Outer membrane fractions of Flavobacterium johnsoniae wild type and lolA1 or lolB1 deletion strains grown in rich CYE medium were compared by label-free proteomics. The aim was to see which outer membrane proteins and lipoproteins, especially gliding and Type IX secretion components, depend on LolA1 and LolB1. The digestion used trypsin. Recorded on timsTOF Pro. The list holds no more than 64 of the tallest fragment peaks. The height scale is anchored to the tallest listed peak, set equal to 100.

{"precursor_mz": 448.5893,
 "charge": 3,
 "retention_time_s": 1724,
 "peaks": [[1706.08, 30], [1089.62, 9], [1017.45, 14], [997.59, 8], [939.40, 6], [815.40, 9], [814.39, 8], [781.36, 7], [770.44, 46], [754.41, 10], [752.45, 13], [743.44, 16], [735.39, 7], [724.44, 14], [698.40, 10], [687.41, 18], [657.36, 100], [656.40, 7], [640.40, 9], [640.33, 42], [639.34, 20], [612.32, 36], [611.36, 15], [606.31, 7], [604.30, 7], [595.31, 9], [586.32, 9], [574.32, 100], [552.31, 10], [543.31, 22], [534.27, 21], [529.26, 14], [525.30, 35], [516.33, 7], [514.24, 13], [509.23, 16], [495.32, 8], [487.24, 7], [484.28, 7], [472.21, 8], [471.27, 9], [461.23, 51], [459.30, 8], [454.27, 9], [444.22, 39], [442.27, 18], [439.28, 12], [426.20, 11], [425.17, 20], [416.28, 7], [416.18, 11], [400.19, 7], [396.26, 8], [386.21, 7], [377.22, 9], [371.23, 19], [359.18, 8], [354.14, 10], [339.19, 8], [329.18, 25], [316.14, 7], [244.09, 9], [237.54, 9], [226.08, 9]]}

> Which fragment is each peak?
461.23: y4, 574.32: y5, 687.41: y6, 371.23: b3, 442.27: b4, 543.31: b5, 657.36: b6, 329.18: b6++, 770.44: b7, 997.59: b9, 525.30: b5-H2O, 639.34: b6-H2O, 640.33: b6-NH3, 377.22: b7-NH3++, 226.08: int(NE-H2O), 244.09: int(NE), 416.18: int(EATN)

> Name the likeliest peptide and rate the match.
KLEATNLLNEAK
How sure: 0.99

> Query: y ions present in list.
y4, y5 and y6.

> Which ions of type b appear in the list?
b3, b4, b5, b6, b7 and b9.

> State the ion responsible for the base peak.
The ion observed at m/z 574.32 is y5. It represents the last 5 residues (LNEAK), charge 1+.

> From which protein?
DUF2892 domain-containing protein (SAMN05444388_10382, A0A1M7DX48), residues 138 to 149.